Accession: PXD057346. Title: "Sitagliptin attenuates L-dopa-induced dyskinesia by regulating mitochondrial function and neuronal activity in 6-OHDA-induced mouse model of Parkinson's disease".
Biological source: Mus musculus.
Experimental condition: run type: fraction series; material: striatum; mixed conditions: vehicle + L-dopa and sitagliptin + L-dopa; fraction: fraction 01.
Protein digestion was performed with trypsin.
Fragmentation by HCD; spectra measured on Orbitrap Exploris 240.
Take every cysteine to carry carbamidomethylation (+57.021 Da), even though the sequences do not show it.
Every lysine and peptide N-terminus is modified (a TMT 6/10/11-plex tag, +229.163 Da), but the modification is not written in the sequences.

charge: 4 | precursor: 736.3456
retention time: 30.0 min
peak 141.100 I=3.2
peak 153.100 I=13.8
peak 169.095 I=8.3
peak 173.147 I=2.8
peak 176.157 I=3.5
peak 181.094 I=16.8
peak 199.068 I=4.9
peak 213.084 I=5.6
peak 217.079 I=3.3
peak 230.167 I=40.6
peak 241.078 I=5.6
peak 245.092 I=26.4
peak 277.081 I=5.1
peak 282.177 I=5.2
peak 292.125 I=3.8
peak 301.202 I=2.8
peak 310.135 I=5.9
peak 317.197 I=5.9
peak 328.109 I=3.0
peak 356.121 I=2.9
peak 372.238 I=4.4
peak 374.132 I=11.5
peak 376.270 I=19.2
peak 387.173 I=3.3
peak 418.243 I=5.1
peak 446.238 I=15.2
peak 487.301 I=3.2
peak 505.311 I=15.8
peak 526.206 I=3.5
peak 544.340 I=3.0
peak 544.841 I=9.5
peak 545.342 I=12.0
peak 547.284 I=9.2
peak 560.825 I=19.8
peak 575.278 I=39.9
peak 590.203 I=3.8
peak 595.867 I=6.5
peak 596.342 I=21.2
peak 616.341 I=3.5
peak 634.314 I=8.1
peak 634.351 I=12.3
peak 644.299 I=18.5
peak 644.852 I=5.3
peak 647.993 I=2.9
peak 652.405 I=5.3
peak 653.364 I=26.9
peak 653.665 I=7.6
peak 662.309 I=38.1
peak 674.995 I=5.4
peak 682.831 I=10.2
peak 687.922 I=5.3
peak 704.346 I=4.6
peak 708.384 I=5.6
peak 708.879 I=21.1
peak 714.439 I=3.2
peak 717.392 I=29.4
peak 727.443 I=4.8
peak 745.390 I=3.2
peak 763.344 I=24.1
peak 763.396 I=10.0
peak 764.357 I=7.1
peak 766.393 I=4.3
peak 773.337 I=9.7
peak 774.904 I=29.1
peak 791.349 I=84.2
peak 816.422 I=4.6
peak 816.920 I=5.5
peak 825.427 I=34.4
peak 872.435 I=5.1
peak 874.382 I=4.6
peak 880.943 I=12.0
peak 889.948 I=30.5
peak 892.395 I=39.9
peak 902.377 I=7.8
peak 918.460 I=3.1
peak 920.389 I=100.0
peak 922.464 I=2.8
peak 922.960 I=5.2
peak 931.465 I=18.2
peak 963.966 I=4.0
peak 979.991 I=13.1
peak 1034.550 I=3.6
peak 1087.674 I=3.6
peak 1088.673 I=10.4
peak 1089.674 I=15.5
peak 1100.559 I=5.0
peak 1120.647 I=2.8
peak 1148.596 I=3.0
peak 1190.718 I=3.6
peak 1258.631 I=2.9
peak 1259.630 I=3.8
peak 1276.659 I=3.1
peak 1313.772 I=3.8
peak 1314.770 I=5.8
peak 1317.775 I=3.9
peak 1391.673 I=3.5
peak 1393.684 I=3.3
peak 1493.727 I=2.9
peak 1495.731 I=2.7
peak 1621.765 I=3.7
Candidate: SEESEEPM(+15.99)ETDQNAKEEEK
Reliability: confident
Elemental formula: C112[13C]12H199N26[15N]3O50S
Monoisotopic mass: 2941.3955 Da
Backbone bonds with an ion: 17 of 18
Order not fixed by the main ion series: P7-M8
Ion assignments: 376.270 y1; 505.311 y2; 634.351 y3; 763.396 y4; 1120.647 y5; 560.825 y5^2+; 596.342 y6^2+; 653.364 y7^2+; 717.392 y8^2+; 774.904 y9^2+; 825.427 y10^2+; 889.948 y11^2+; 674.995 y13^3+; 317.197 b1; 446.238 b2; 575.278 b3; 662.309 b4; 791.349 b5; 920.389 b6; 487.301 y2-H2O; 616.341 y3-H2O; 644.852 y7-NH3^2+; 708.384 y8-H2O^2+; 708.879 y8-NH3^2+; 766.393 y9-NH3^2+; 816.422 y10-H2O^2+; 816.920 y10-NH3^2+; 880.943 y11-H2O^2+; 644.299 b4-H2O; 773.337 b5-H2O; 902.377 b6-H2O; 418.243 a2; 547.284 a3; 634.314 a4; 892.395 a6; 199.068 int. ES-H2O; 217.079 int. ES; 245.092 int. PM(+15.99); 277.081 int. M(+15.99)E; 356.121 int. EPM(+15.99)-H2O; 374.132 int. EPM(+15.99); 590.203 int. PM(+15.99)ETD; 230.167 tag ion